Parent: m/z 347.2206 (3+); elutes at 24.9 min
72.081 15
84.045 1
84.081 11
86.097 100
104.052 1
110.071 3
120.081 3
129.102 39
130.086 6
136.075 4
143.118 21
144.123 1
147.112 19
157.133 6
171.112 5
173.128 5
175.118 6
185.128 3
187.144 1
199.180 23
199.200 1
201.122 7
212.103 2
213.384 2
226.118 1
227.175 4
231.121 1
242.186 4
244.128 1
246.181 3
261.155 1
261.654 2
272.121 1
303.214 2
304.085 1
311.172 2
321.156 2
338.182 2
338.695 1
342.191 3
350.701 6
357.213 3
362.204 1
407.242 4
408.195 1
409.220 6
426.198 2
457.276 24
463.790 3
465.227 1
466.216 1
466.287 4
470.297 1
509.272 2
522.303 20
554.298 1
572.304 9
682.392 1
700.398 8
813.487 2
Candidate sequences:
#1 IILKDPNVK (very high)
Modifications: none; Chemical formula: C48H86N12O13; Theoretical neutral mass: 1038.6437 Da; Share of listed intensity explained: 70%; Order taken from the database: P6-N7
Ions assigned:
V immonium	72.081
K-NH3 immonium	84.081
L/I immonium	86.097
y1-H2O	129.102
y1-NH3	130.086
y1	147.112
a2	199.180
internal-PN	212.103
b2	227.175
internal-LK	242.186
internal-KD	244.128
y2	246.181
internal-PNV	311.172
y6-NH3++	342.191
y6++	350.701
internal-LKD	357.213
y7++	407.242
internal-DPNV	426.198
y4	457.276
y8++	463.790
internal-ILKD	470.297
y5-H2O	554.298
y5	572.304
y6-H2O	682.392
y6	700.398
y7	813.487

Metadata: Species: Maribacter sp. MAR_2009_72. Sample details: strain: MAR_2009_72 (DSM 29384); material: cells; medium: HaHa_100V with 0.3 g/L casamino acids; treatment: galactose; dose: 2 g/L; time: harvest at OD600 0.25. Protease for the digest: trypsin. Recorded with HCD fragmentation (instrument: Q Exactive HF).